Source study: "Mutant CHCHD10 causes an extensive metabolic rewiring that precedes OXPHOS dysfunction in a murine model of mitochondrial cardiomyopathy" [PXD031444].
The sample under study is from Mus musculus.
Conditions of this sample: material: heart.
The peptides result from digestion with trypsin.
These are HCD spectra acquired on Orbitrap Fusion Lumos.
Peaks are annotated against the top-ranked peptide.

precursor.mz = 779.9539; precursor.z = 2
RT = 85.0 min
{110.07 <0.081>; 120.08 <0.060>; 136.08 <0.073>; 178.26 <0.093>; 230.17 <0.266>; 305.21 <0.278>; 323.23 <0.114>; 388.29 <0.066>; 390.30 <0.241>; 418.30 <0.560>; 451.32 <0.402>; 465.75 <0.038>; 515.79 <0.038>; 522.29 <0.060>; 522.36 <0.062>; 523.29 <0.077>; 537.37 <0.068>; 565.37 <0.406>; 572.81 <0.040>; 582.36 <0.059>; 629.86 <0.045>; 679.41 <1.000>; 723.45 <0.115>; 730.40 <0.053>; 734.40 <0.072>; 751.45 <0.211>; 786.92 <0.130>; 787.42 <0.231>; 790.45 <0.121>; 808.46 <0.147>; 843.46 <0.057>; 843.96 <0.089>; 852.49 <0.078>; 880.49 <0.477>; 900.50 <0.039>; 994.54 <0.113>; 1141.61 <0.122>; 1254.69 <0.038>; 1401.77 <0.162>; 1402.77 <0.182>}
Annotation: 679.41 [y3]; 418.30 [b1]; 880.49 [b4]; 565.37 [b2]; 451.32 [y1]; 305.21 [tag ion]; 390.30 [a1]; 751.45 [b3]; 808.46 [y4]; 1141.61 [y6]; 790.45 [y4-H2O]; 723.45 [a3]; 994.54 [y5]; 852.49 [a4]; 537.37 [a2]; 120.08 [immonium F]; 582.36 [y2]
Suggested sequence: (+304.21)-LFWEPMK(+304.21) (99%)
Monoisotopic mass: 1557.8875 Da
Precursor mass error: +3.7 ppm
Intensity explained: 68%
Bond coverage: 6 of 6
Protein's organism: Mus musculus